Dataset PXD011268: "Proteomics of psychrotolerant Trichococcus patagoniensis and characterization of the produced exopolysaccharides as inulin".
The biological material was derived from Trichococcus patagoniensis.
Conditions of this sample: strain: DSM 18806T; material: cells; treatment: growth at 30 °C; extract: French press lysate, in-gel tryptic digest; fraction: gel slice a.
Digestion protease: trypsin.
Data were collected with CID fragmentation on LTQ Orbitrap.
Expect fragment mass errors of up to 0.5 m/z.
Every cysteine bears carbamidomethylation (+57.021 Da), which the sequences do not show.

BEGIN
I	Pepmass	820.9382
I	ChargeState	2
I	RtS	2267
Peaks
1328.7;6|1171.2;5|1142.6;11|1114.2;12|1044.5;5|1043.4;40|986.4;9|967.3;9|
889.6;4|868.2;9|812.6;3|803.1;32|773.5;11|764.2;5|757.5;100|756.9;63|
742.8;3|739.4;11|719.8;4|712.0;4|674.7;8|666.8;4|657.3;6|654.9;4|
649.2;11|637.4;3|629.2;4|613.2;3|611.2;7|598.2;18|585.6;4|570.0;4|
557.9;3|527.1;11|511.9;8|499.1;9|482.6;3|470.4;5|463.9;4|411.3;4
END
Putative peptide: SPQWVGGGVVFGPTPR (0.99)
PTMs: none; Formula: C76H113N21O20; Explained intensity: 35%; Cleavages seen: 8 of 15; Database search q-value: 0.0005
Explained peaks: 470.4 y4; 499.1 b4; 527.1 y5; 598.2 b5; 657.3 y6-NH3; 719.8 y14-H2O 2+; 773.5 y7; 868.2 b9; 967.3 b10; 986.4 y10; 1043.4 y11; 1044.5 y11 M+1; 1114.2 b11; 1142.6 y12; 1328.7 y13